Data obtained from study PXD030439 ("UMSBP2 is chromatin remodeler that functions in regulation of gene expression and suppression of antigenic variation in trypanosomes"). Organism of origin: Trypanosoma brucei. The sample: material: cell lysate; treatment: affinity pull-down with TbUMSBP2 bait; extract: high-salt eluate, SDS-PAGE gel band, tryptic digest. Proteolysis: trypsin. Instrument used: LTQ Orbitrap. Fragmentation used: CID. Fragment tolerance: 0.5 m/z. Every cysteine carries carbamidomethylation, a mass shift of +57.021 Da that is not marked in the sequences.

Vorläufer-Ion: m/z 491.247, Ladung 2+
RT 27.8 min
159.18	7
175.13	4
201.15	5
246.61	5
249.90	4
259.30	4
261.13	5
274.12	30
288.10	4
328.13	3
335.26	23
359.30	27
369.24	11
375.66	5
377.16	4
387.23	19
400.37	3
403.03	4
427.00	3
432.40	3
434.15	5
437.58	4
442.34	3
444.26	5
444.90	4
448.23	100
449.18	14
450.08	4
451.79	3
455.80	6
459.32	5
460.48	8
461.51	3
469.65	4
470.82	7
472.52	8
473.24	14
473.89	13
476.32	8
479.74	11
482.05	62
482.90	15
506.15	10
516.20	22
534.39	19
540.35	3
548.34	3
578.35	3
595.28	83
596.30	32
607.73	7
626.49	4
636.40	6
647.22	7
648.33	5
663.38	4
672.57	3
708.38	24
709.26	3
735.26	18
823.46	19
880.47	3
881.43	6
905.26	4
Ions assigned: 175.13 is y1 +R, 335.26 is y2 +C, 448.23 is y3 +I, 595.28 is y4 +F, 708.38 is y5 +L, 823.46 is y6 +D, 880.47 is y7 +G, 159.18 is b2 +TG, 274.12 is b3 +D, 387.23 is b4 +L, 534.39 is b5 +F, 578.35 is y4-NH3, 369.24 is b4-H2O, 516.20 is b5-H2O, 482.05 is precursor-H2O++, 449.18 is y3 M+1, 596.30 is y4 M+1, 709.26 is y5 M+1
Proposed sequence: TGDLFICR
Reliability: 99%
Could also be: none in contention
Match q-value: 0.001; Residues whose order the peaks leave open: none